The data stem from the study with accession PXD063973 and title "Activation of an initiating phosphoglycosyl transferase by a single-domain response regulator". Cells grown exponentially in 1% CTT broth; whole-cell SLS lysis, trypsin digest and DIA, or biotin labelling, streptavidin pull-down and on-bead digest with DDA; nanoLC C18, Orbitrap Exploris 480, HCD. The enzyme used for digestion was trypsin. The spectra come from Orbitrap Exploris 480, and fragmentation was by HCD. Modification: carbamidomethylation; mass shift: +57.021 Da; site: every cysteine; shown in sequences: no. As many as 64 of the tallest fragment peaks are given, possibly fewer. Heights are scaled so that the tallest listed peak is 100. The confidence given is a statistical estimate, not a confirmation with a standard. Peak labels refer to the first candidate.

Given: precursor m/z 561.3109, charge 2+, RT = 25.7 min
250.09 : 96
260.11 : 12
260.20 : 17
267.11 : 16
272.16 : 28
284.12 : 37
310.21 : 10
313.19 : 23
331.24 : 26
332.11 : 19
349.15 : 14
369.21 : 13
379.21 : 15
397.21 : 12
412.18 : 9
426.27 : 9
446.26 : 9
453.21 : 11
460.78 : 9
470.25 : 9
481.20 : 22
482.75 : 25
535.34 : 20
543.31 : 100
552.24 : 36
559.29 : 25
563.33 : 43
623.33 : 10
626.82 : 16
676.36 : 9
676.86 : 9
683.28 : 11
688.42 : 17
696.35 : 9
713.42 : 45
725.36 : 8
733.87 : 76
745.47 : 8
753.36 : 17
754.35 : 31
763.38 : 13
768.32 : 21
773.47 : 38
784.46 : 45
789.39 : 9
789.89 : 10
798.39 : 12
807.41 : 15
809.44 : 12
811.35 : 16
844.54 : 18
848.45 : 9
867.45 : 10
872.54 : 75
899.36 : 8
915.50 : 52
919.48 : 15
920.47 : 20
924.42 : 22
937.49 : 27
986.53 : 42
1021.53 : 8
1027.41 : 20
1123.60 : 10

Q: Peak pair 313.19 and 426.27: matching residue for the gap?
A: A gap of 113.08 fits leucine or isoleucine (L/I), residue mass 113.08.

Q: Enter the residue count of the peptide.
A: 10 residues in total.

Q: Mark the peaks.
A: 250.09: y2 +CA, 349.15: y3 +V, 559.29: y5 +PL, 696.35: y6 +H, 809.44: y7 +L, 937.49: y8 +Q, 313.19: b3 +AIQ, 426.27: b4 +L, 563.33: b5 +H, 773.47: b7 +PL, 872.54: b8 +V, 920.47: y8-NH3, 535.34: a5, 745.47: a7, 844.54: a8, 310.21: int. PLV, 379.21: int. QLH

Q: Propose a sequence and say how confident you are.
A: AIQLHPLVCA
Probability correct: 99%

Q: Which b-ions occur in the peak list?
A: b3, b4, b5, b7 and b8.